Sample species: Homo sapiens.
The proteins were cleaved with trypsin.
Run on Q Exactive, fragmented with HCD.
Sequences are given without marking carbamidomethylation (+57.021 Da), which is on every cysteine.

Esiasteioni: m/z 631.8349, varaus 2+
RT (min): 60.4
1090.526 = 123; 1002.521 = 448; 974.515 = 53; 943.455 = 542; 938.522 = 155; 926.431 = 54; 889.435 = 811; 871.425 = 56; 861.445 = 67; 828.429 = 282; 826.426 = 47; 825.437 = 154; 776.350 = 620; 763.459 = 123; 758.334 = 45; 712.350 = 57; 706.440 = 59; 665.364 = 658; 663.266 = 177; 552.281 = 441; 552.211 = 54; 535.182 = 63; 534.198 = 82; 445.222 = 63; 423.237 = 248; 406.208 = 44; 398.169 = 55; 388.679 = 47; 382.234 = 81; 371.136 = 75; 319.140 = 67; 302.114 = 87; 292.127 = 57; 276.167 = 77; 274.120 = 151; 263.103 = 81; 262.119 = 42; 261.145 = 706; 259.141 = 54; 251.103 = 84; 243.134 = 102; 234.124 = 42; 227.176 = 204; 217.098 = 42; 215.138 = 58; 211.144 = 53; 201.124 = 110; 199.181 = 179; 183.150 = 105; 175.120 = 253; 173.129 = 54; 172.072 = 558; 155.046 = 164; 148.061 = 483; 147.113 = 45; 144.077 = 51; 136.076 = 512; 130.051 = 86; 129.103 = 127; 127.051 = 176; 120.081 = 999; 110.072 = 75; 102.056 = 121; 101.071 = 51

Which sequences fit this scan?
KM(ox)EEEILLLE
Probability: 0.99

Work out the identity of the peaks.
{"102.056": "Imm-E", "130.051": "y1-18", "148.061": "y1", "243.134": "y2-18", "261.145": "y2", "388.679": "b6^2", "445.222": "b7^2", "663.266": "b5", "712.350": "b6-64", "758.334": "b6-18", "776.350": "b6", "825.437": "b7-64", "861.445": "a7", "871.425": "b7-18", "889.435": "b7", "938.522": "b8-64", "1002.521": "b8"}

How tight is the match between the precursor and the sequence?
Calculated m/z: 631.8311; error: +6.1 ppm.

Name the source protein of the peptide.
Myosin-10 (MYH10, P35580), residues 982 to 991.